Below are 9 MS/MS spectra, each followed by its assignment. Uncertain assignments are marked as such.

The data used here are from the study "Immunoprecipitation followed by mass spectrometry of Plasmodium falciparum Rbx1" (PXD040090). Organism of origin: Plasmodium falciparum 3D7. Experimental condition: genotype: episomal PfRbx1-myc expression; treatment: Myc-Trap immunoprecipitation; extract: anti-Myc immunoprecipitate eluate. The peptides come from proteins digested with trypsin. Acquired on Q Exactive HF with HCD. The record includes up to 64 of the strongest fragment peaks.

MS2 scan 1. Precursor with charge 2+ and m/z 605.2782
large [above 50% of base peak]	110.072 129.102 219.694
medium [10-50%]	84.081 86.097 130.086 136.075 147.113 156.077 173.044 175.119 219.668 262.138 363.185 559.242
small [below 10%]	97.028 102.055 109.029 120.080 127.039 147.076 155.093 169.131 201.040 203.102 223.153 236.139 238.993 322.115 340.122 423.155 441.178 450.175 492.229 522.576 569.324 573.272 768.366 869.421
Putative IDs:
* SDHTYIETDK via the M+1 peak, confident, 99%
Share of listed intensity explained: 57% | Organism: Plasmodium falciparum
Annotation:
84.081 → K-NH3 immonium
86.097 → L/I immonium
102.055 → E immonium
110.072 → H immonium
129.102 → y1-H2O
130.086 → y1-NH3
136.075 → Y immonium
147.113 → y1
262.138 → y2
322.115 → b3-H2O
340.122 → b3
363.185 → y3
423.155 → b4-H2O
441.178 → b4
492.229 → y4
768.366 → y6
869.421 → y7

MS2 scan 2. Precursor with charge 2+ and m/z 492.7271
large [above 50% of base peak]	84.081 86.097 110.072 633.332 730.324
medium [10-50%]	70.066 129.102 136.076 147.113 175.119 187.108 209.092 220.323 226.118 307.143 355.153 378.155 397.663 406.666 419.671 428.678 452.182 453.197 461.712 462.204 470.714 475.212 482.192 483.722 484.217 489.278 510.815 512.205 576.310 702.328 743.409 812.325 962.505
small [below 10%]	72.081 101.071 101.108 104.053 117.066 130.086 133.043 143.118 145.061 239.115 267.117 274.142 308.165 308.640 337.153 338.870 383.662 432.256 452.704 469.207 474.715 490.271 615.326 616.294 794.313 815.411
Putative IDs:
* HTFQYC(cam)K via the M+1 peak, unlikely, 20%
* SSSM(ox)SVTGGR, unlikely, 10%
Annotation (top candidate):
84.081 → K-NH3 immonium
101.071 → Q immonium
101.108 → K immonium
110.072 → H immonium
129.102 → y1-H2O
130.086 → y1-NH3
133.043 → C(cam) immonium
136.076 → Y immonium
147.113 → y1
239.115 → b2
307.143 → y2

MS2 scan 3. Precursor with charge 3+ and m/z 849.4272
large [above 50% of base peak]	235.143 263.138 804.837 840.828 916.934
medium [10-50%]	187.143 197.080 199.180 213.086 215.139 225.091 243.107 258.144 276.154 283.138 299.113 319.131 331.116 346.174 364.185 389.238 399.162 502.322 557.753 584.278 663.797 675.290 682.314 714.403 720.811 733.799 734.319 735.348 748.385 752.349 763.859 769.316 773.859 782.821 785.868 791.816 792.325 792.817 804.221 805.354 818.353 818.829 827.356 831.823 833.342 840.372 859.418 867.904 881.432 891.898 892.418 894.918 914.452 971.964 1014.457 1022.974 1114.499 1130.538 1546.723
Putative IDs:
* VYTIQNPALPFAAVHGDPDIIEK + a potassium ion in place of a proton (+37.956 Da) (site open), possible, 40%
Annotation:
235.143 → a2
258.144 → y2-H2O
263.138 → b2
276.154 → y2
283.138 → internal NPA
346.174 → b3-H2O
364.185 → b3
389.238 → y3
502.322 → y4
714.403 → y6
773.859 → y14 2+
914.452 → y17 2+
916.934 → b17 2+
1014.457 → b19-NH3 2+
1022.974 → b19 2+
1546.723 → y14

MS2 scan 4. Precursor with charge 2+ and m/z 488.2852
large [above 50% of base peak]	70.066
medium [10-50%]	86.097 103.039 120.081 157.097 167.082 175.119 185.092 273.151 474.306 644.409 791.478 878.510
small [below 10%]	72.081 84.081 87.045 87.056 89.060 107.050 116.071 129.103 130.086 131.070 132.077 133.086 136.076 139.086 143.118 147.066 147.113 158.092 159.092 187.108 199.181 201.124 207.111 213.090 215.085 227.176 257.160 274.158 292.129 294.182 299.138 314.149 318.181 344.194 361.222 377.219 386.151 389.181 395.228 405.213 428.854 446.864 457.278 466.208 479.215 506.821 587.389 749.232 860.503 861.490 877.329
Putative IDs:
* PSFGLISVR, confident, 99%
Precursor error: +1.0 ppm | Share of listed intensity explained: 72% | Organism: Plasmodium falciparum
Annotation:
70.066 → P immonium
72.081 → V immonium
86.097 → L/I immonium
120.081 → F immonium
157.097 → a2
158.092 → y1-NH3
167.082 → b2-H2O
175.119 → y1
185.092 → b2
187.108 → internal SV
199.181 → internal LI-CO
201.124 → internal IS
227.176 → internal LI
257.160 → y2-NH3
292.129 → internal SFG
314.149 → b3-H2O
318.181 → internal FGL
344.194 → y3-NH3
361.222 → y3
389.181 → b4
405.213 → internal SFGL
457.278 → y4-NH3
474.306 → y4
587.389 → y5
644.409 → y6
791.478 → y7
860.503 → y8-H2O
861.490 → y8-NH3
878.510 → y8

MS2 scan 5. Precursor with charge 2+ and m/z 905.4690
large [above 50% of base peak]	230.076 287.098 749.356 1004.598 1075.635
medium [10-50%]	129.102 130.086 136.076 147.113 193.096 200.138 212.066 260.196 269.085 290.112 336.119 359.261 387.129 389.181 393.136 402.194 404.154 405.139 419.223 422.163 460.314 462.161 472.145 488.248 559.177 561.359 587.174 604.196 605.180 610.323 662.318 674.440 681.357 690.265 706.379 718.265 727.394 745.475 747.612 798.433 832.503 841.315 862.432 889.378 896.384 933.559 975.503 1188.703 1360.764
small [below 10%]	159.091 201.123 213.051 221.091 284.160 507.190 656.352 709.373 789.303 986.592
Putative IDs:
* DNGYGDLAATSALTTVIK, confident, 99%
Precursor error: +4.3 ppm | Share of listed intensity explained: 60% | Organism: Plasmodium falciparum | Peptide ends: one end was not made by the enzyme
Annotation:
129.102 → y1-H2O
130.086 → y1-NH3
136.076 → Y immonium
147.113 → y1
193.096 → internal GY-CO
201.123 → internal TV
212.066 → b2-H2O
213.051 → b2-NH3
221.091 → internal GY
230.076 → b2
260.196 → y2
269.085 → b3-H2O
287.098 → b3
336.119 → internal YGD
359.261 → y3
393.136 → internal GYGD
460.314 → y4
507.190 → b5
561.359 → y5
604.196 → b6-H2O
605.180 → b6-NH3
674.440 → y6
718.265 → b7-NH3
745.475 → y7
789.303 → b8-NH3
832.503 → y8
933.559 → y9
986.592 → y10-H2O
1004.598 → y10
1075.635 → y11
1188.703 → y12
1360.764 → y14

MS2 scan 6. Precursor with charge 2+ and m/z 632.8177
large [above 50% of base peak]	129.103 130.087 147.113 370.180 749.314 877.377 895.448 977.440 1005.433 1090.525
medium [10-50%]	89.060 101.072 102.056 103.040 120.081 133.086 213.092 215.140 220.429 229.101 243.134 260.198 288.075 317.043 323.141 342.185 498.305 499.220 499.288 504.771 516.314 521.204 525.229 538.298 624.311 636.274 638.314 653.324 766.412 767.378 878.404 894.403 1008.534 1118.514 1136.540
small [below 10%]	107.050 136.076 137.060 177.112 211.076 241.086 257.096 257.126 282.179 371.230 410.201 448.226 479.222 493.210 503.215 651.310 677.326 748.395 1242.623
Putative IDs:
* KLENMHTELK and a sodium ion in place of a proton (+21.982 Da), position not fixed by the fragments, possible, 40%
Annotation:
102.056 → E immonium
129.103 → y1-H2O
130.087 → y1-NH3
147.113 → y1
260.198 → y2
371.230 → b3
624.311 → p-NH3 2+
877.377 → y7-NH3
1136.540 → y9

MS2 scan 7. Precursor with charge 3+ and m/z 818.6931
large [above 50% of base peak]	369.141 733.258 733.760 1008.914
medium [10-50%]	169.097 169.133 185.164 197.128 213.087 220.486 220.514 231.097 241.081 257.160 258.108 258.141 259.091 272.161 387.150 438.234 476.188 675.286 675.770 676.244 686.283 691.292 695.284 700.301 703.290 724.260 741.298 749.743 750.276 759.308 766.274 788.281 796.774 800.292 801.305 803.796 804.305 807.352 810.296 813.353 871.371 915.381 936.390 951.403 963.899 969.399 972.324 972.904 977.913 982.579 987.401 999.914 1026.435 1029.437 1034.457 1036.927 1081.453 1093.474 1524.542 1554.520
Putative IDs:
* EEQLSALYMPPELTTC(cam)DYQK + a potassium ion in place of a proton (+37.956 Da) (site open), possible, 40%
Annotation:
231.097 → a2
241.081 → b2-H2O
257.160 → y2-H2O
258.141 → y2-NH3
259.091 → b2
272.161 → internal LSA
369.141 → b3-H2O
387.150 → b3
438.234 → y3
686.283 → y11-H2O 2+
695.284 → y11 2+
915.381 → y7
969.399 → y16-NH3 2+
977.913 → y16 2+
1034.457 → y17 2+

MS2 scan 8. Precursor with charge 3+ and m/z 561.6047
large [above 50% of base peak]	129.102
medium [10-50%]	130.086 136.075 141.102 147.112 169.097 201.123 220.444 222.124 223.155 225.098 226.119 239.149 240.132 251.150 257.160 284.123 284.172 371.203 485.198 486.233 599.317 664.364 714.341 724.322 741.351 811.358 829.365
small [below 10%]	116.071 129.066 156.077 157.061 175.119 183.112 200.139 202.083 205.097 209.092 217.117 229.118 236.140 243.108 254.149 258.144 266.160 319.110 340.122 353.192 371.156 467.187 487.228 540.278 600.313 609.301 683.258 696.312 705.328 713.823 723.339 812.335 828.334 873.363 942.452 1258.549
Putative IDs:
* KQPAN(deam)SNLDDIDSHK, probable, 90%
* KQPANSN(deam)LDDIDSHK, unlikely, 5%
Precursor error: +0.9 ppm | Share of listed intensity explained: 69% | Organism: Plasmodium falciparum
Annotation (top candidate):
129.102 → y1-H2O
130.086 → y1-NH3
147.112 → y1
169.097 → b3-NH3 2+
201.123 → internal LD-CO
202.083 → internal SN
225.098 → internal SH
226.119 → internal QP
229.118 → internal LD
239.149 → b2-H2O
240.132 → b2-NH3
257.160 → b2
266.160 → y2-H2O
284.123 → internal PAN(deam)
284.172 → y2
340.122 → internal DSH
353.192 → y3-H2O
371.156 → internal PAN(deam)S
371.203 → y3
485.198 → internal PAN(deam)SN
486.233 → y4
540.278 → b5
599.317 → y5
609.301 → b6-H2O
713.823 → y13 2+
714.341 → y6
723.339 → b7-H2O
724.322 → b7-NH3
741.351 → b7
811.358 → y7-H2O
812.335 → y7-NH3
829.365 → y7
942.452 → y8
1258.549 → y11

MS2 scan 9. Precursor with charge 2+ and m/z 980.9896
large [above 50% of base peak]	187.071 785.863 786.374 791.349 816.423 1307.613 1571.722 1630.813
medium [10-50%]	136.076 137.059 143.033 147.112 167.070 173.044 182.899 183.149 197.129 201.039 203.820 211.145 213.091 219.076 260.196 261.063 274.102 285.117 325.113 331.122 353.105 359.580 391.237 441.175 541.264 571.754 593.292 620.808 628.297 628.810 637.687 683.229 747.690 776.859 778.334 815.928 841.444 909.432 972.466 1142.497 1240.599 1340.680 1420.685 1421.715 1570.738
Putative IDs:
* GSGEPLIDVHDLISDMIK and a sodium ion in place of a proton (+21.982 Da), position not fixed by the fragments, probable, 90%
Annotation:
147.112 → y1
260.196 → y2
274.102 → internal SGE
331.122 → b4
391.237 → y3
541.264 → b6
571.754 → b11 2+
593.292 → y5
628.297 → b12 2+
776.859 → b15-H2O 2+
785.863 → b15 2+
791.349 → b8
815.928 → y14 2+
816.423 → y14 2+ iso1
972.466 → p-NH3 2+
1142.497 → b11
1307.613 → y11
1420.685 → y12
1570.738 → b15
1630.813 → y14